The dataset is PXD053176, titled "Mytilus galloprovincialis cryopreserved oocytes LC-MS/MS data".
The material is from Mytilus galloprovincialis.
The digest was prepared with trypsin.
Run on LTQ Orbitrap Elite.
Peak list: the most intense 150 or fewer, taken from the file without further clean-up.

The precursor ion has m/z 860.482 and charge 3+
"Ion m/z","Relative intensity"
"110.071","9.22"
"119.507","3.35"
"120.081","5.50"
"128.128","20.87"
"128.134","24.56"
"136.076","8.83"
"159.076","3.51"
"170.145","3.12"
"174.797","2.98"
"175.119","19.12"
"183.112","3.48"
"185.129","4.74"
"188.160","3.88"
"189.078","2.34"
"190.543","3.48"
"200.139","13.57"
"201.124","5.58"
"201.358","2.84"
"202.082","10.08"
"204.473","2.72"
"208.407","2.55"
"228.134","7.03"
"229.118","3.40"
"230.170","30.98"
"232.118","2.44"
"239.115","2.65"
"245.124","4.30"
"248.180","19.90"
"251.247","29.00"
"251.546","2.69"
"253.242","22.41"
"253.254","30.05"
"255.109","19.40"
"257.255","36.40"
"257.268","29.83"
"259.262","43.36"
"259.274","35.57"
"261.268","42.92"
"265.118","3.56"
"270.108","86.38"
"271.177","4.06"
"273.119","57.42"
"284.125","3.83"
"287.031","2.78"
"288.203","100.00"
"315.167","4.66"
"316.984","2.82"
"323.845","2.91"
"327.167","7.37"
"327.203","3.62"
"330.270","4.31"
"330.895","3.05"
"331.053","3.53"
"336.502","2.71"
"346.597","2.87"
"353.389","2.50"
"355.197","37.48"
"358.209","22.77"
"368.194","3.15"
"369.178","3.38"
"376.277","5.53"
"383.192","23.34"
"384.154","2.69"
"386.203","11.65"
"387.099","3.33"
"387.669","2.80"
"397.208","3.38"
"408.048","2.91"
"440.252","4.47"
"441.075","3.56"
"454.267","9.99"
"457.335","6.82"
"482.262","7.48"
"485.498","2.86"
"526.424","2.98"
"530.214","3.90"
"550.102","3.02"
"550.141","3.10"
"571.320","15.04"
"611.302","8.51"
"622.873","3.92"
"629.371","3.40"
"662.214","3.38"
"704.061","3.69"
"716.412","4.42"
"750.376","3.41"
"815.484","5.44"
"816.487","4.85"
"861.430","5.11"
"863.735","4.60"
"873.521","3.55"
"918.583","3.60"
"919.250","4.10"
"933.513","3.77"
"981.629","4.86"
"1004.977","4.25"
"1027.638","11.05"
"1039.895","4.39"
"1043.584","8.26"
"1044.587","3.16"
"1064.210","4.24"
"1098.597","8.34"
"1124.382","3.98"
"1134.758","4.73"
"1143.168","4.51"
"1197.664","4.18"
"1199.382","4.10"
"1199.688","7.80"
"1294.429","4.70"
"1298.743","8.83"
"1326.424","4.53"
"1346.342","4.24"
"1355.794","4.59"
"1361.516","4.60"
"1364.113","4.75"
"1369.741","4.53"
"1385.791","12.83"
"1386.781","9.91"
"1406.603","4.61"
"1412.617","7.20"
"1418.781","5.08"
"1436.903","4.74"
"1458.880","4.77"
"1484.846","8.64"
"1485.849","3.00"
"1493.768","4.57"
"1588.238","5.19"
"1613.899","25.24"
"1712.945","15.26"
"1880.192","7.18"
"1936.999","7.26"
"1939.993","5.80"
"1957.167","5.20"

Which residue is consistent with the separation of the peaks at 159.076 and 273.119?
The interval measures 114.043 and matches asparagine (N), residue mass 114.043.

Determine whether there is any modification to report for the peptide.
Yes. Modification entry: a TMT 6/10/11-plex tag on K17.

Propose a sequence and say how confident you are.
ASNLVPGDIVEVSVGDK[+229.1629]VPADIR
Reliability: secure, 99%

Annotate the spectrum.
128.128 is tag reporter, 128.134 is tag reporter, 159.076 is b2, 175.119 is y1, 230.170 is tag ion, 245.124 is a3, 255.109 is b3-18, 270.108 is int. PGD, 271.177 is y2-17, 273.119 is b3, 284.125 is int. PAD, 288.203 is y2, 315.167 is int. SNL, 327.203 is int. NLV, 358.209 is a4, 368.194 is b4-18, 369.178 is b4-17, 383.192 is int. PGDI, 386.203 is b4, 397.208 is int. PADI, 482.262 is int. PGDIV, 571.320 is y5, 611.302 is int. PGDIVE, 1027.638 is y7, 1199.688 is y9, 1298.743 is y10, 1385.791 is y11, 1484.846 is y12, 1485.849 is y12 M+1, 1613.899 is y13, 1712.945 is y14

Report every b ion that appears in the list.
b2, b3 and b4.